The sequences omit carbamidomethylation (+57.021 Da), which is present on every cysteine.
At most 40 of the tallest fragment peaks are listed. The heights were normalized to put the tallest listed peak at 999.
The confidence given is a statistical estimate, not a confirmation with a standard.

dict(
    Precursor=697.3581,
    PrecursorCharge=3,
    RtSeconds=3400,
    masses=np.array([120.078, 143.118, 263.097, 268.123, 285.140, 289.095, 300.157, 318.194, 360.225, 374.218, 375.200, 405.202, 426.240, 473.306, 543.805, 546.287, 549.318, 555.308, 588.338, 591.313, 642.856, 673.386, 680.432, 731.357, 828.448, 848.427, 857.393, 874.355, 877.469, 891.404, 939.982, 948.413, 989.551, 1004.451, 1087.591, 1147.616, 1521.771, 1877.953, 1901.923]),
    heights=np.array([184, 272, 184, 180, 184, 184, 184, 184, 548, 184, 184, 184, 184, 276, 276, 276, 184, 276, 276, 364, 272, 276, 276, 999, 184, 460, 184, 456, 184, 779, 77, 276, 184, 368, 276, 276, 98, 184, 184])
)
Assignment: LVFLNLQGNSLCQEEGIR, 90%
Modifications: only the fixed ones; Chemical formula: C90H148N26O29S; Precursor mass error: -4.9 ppm; Matched intensity: 40%; Bonds covered: 6 of 17; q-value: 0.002; Precursor neutral mass: 2089.052 Da
Ion assignments: 120.08 = imm F | 300.16 = int EGI | 360.23 = b3 | 375.20 = int FLN | 473.31 = b4 | 731.36 = y6 | 857.39 = y15-17(2+) | 874.36 = y7-17 | 891.40 = y7 | 1004.45 = y8 | 1877.95 = y16

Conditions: The sample was digested using trypsin.